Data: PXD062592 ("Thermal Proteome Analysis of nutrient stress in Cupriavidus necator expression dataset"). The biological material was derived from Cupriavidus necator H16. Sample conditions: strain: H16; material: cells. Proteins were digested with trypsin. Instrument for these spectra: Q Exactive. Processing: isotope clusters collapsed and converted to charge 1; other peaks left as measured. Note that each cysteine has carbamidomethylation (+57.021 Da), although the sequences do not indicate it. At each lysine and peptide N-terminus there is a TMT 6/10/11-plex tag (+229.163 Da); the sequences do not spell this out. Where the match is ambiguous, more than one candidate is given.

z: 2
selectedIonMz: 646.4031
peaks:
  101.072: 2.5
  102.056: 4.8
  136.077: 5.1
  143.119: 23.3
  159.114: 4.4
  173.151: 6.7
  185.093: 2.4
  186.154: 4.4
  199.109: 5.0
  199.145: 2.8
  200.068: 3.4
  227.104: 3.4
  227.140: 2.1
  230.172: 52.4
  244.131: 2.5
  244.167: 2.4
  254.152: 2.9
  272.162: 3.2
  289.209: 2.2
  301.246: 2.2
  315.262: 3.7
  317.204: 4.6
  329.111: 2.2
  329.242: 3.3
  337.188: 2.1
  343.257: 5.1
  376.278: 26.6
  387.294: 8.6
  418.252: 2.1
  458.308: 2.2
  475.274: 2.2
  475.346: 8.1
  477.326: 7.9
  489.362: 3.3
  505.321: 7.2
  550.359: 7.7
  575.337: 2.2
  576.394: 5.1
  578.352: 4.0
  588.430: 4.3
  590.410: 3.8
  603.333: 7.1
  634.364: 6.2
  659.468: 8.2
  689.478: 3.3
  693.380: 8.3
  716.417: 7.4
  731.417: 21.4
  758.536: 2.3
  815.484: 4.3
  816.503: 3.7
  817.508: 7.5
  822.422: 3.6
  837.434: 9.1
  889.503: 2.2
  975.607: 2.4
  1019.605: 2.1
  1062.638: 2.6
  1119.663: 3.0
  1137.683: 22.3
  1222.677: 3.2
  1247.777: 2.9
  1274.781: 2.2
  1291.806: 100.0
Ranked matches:
* STGQLVTK	almost certain, 99%
Molecular formula: C51[13C]8H104N12[15N]2O17
Calculated mass: 1290.7913 Da
Error: +0.3 ppm
Intensity explained: 47%
Bond coverage: 7 of 7
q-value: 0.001
Source protein: Acetyl-CoA C-acyltransferase (H16_A1528, Q0KBG1)
Residues: 203-210
Protein's organism: Cupriavidus necator
Observed mass: 1290.792 Da
Annotated peaks: 376.278 [y1]; 477.326 [y2]; 576.394 [y3]; 689.478 [y4]; 975.607 [y7]; 317.204 [b1]; 418.252 [b2]; 475.274 [b3]; 603.333 [b4]; 716.417 [b5]; 815.484 [b6]; 289.209 [a1]; 575.337 [a4]; 1291.806 [precursor]; 101.072 [imm Q]; 230.172 [intact tag]